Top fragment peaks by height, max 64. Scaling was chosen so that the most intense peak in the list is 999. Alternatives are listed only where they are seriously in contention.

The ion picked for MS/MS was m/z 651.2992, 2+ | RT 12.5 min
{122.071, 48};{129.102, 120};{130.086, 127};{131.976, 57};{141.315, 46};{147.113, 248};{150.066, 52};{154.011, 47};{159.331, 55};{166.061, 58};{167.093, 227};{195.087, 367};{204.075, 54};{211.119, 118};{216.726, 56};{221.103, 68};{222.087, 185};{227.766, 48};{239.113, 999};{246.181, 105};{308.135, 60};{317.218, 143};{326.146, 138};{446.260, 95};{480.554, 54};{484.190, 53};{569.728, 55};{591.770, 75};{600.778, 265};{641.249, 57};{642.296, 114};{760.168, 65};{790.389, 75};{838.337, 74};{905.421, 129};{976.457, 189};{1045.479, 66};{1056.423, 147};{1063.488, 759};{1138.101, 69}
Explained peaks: 147.113: y1 +K, 246.181: y2 +V, 317.218: y3 +A, 446.260: y4 +E, 790.389: y7 +EQS, 905.421: y8 +D, 976.457: y9 +A, 1063.488: y10 +S, 600.778: y11(2+) +H, 239.113: b2 +TH, 326.146: b3 +S, 641.249: b6 +ADE, 1056.423: b10, 129.102: y1-H2O, 130.086: y1-NH3, 1045.479: y10-H2O, 591.770: y11-H2O(2+), 221.103: b2-H2O, 308.135: b3-H2O, 838.337: b8-H2O, 484.190: b9-H2O(2+), 211.119: a2, 642.296: precursor-H2O(2+)
Possible identities:
  THSADEQSEAVK, 0.99
Mods: none
Chemical formula: C52H84N16O23
Calculated monoisotopic mass: 1300.5895 Da
Precursor mass error: -4.4 ppm
Explained intensity: 73%
Bond coverage: 10 of 11
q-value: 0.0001
Neutral mass: 1300.584 Da
Residues whose order the peaks leave open: Q7-S8

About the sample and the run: Species sampled: Marchantia polymorpha. Digestion was done with trypsin. Setup: Orbitrap Exploris 480, HCD.